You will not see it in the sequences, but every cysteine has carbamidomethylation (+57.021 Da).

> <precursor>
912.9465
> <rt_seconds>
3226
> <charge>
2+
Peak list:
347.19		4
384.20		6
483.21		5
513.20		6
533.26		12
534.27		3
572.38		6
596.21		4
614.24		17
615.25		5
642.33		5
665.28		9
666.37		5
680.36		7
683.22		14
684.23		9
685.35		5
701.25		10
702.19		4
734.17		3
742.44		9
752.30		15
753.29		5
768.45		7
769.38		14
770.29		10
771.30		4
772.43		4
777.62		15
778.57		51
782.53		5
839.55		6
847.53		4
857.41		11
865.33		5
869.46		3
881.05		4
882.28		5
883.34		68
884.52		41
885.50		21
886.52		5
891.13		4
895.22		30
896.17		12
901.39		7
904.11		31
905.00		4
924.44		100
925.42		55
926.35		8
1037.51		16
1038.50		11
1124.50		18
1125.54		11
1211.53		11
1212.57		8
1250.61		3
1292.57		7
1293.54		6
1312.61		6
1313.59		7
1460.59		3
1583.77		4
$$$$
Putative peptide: (-17.03)-QCLQTSSLPFFSVEAK, 99%
Modified residues: cyclisation to pyroglutamate on the N-terminus
Chemical formula: C82H125N19O26S
Calculated mass: 1823.8764 Da
Explained intensity: 63%
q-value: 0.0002
Neutral mass: 1823.878 Da
Residues whose order the peaks leave open: L3-Q4, P9-F10, S12-V13, E14-K16
Peak labels: 924.44 (y8), 883.34 (b8-H2O), 925.42 (y8 iso1), 884.52 (b8-H2O iso1), 904.11 (precursor-H2O++), 1124.50 (y10), 614.24 (b5), 1037.51 (y9), 777.62 (y14++), 683.22 (b6-H2O), 533.26 (y5), 857.41 (y15++), 1038.50 (y9 iso1), 1211.53 (y11), 1125.54 (y10 iso1), 701.25 (b6), 1212.57 (y11 iso1), 901.39 (b8), 1292.57 (b11), 680.36 (y6), 1293.54 (b11 iso1), 1312.61 (y12), 513.20 (b4), 615.25 (b5 iso1), 702.19 (b6 iso1), 596.21 (b5-H2O), 347.19 (y3), 1460.59 (b13-H2O), 534.27 (y5 iso1)

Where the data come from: Sample details: run type: standard; material: synthetic tryptic peptide pool. MS instrument: Orbitrap Fusion ETD | fragmentation: CID. Fragment tolerance: 0.5 m/z. The peptides are synthetic standards.